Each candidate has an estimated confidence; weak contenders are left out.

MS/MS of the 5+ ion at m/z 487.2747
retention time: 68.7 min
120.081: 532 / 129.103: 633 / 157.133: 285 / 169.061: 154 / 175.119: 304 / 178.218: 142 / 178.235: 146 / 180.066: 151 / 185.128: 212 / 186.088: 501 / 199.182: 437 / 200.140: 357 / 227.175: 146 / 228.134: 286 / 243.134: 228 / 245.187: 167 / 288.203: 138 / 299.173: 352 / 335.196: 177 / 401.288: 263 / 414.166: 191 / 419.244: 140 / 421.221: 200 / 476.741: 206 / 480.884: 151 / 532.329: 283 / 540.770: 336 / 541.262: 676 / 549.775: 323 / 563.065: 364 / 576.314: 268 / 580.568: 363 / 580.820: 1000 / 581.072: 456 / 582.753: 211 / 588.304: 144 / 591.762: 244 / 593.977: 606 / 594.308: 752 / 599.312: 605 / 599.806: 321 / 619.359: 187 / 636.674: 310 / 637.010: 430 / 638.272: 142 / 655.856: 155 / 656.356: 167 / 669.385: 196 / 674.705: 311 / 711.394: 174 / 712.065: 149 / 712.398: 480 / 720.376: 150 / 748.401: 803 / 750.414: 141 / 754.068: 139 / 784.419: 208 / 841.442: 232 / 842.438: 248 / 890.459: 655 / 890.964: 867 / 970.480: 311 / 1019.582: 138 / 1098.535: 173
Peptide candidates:
* IANLLKPDKEIVQEGDHMIIR: 99%
Precursor mass error: +4.7 ppm; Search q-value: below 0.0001; Observed mass: 2431.337 Da
What each peak is:
120.081: 532 none / 129.103: 633 none / 157.133: 285 a2 / 169.061: 154 none / 175.119: 304 y1 / 178.218: 142 none / 178.235: 146 none / 180.066: 151 none / 185.128: 212 b2 / 186.088: 501 none / 199.182: 437 none / 200.140: 357 none / 227.175: 146 none / 228.134: 286 none / 243.134: 228 none / 245.187: 167 none / 288.203: 138 y2 / 299.173: 352 b3 / 335.196: 177 y5++ / 401.288: 263 y3 / 414.166: 191 none / 419.244: 140 none / 421.221: 200 y7++ / 476.741: 206 y8-H2O++ / 480.884: 151 none / 532.329: 283 y4 / 540.770: 336 y9-H2O++ / 541.262: 676 y9-NH3++ / 549.775: 323 y9++ / 563.065: 364 none / 576.314: 268 none / 580.568: 363 none / 580.820: 1000 none / 581.072: 456 none / 582.753: 211 none / 588.304: 144 none / 591.762: 244 none / 593.977: 606 y15+++ / 594.308: 752 y15+++ iso1 / 599.312: 605 y10++ / 599.806: 321 none / 619.359: 187 none / 636.674: 310 y16+++ / 637.010: 430 y16+++ iso1 / 638.272: 142 none / 655.856: 155 y11++ / 656.356: 167 y11++ iso1 / 669.385: 196 y5 / 674.705: 311 none / 711.394: 174 none / 712.065: 149 y18+++ / 712.398: 480 none / 720.376: 150 y12++ / 748.401: 803 none / 750.414: 141 none / 754.068: 139 none / 784.419: 208 y6 / 841.442: 232 y7 / 842.438: 248 y7 iso1 / 890.459: 655 y15++ / 890.964: 867 y15++ iso1 / 970.480: 311 y8 / 1019.582: 138 none / 1098.535: 173 y9

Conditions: The proteins were cleaved with trypsin. Setup: Orbitrap Fusion Lumos, HCD.